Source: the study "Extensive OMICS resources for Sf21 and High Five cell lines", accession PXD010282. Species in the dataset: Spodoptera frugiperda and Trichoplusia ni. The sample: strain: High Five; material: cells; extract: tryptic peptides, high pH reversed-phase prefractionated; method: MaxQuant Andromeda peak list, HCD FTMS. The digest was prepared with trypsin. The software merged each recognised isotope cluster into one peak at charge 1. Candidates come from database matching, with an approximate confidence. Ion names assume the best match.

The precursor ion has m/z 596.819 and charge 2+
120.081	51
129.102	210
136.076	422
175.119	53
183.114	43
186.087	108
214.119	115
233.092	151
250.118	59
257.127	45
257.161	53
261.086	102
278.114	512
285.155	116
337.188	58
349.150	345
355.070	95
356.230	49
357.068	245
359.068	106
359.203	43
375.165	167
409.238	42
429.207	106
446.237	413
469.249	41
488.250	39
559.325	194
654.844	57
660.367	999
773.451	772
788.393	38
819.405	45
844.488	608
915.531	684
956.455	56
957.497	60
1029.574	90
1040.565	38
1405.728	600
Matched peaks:
175.119  y1 +R
446.237  y4 +PSS
559.325  y5 +L
660.367  y6 +T
773.451  y7 +L
844.488  y8 +A
915.531  y9 +A
1029.574  y10 +N
278.114  b2 +YN
349.150  b3 +A
429.207  y4-NH3
261.086  b2-NH3
250.118  a2
186.087  int. NA
257.127  int. NAA
136.076  imm(Y)
Ranked matches:
#1 YNAALTLPSSR - 0.99
Molecular formula: C52H85N15O17; Cleavages seen: 8 of 10; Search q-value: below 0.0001; Precursor neutral mass: 1191.623 Da; Order not fixed by the main ion series: P8-S10